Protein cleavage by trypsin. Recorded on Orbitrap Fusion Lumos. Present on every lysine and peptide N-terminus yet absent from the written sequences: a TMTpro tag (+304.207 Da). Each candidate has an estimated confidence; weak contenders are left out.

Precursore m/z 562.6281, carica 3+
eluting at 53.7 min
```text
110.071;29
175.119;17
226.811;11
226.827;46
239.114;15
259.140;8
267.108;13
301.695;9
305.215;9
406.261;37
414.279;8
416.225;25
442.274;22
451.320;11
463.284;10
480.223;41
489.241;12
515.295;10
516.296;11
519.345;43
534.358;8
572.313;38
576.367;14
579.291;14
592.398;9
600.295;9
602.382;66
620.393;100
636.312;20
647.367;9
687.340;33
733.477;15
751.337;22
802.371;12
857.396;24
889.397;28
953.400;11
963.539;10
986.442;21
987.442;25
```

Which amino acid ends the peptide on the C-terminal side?
It is arginine (R).

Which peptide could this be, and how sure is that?
TLTISDN[Deamidated]GVGM[Oxidation]TR 99%

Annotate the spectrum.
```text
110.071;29 [?]
175.119;17 [y1]
226.811;11 [?]
226.827;46 [?]
239.114;15 [?]
259.140;8 [y2-NH3]
267.108;13 [?]
301.695;9 [?]
305.215;9 [whole tag]
406.261;37 [b1]
414.279;8 [?]
416.225;25 [y4-CH4SO]
442.274;22 [?]
451.320;11 [?]
463.284;10 [?]
480.223;41 [y4]
489.241;12 [?]
515.295;10 [y5-CH4SO]
516.296;11 [?]
519.345;43 [b2]
534.358;8 [?]
572.313;38 [y6-CH4SO]
576.367;14 [?]
579.291;14 [y5]
592.398;9 [a3]
600.295;9 [?]
602.382;66 [b3-H2O]
620.393;100 [b3]
636.312;20 [y6]
647.367;9 [?]
687.340;33 [y7-CH4SO]
733.477;15 [b4]
751.337;22 [y7]
802.371;12 [y8-CH4SO]
857.396;24 [?]
889.397;28 [y9-CH4SO]
953.400;11 [y9]
963.539;10 [?]
986.442;21 [?]
987.442;25 [?]
```

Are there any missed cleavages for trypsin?
No, none.

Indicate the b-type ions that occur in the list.
b1, b2, b3 and b4.

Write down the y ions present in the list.
y1, y4, y5, y6, y7 and y9.

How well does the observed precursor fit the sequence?
Calc. m/z 562.6282, error -0.1 ppm.